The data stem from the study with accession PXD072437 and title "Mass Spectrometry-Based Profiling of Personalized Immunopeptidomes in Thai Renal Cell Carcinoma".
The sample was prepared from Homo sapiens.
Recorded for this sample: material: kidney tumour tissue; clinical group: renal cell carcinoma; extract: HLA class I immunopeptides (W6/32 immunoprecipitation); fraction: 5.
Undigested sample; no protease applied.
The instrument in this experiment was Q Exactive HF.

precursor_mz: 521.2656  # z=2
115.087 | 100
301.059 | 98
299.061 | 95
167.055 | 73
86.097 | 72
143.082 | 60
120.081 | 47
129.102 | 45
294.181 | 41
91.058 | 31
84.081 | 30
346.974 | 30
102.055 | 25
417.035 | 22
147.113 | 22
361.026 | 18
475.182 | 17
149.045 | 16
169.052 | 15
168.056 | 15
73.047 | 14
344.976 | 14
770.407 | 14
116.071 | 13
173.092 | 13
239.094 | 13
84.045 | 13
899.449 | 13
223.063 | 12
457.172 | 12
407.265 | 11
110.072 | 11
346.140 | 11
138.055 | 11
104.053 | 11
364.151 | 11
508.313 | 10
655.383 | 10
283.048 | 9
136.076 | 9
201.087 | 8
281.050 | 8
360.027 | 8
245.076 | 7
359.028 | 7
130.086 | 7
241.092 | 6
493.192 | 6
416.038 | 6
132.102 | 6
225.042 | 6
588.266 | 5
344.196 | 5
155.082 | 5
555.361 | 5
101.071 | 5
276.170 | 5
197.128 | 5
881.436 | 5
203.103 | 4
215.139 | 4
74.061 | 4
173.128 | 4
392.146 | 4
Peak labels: 147.113 y1, 294.181 y2, 407.265 y3, 508.313 y4, 655.383 y5, 770.407 y6, 899.449 y7, 143.082 b2, 129.102 y1-H2O, 130.086 y1-NH3, 276.170 y2-H2O, 881.436 y7-H2O, 115.087 a2, 346.140 internal DFT-H2O, 364.151 internal DFT, 392.146 internal EDF, 493.192 internal EDFT, 74.061 imm. T, 84.045 imm. E-H2O, 84.081 imm. K-NH3, 86.097 imm. L/I, 102.055 imm. E, 120.081 imm. F
Putative peptide: AAEDFTIFK (confident)
Theoretical neutral mass: 1040.5179 Da
Precursor mass error: -1.2 ppm
Explained intensity: 45%
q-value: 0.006
From protein: Cilia- and flagella-associated protein 36 (CFAP36, Q96G28)
Location: 102-110
Species: Homo sapiens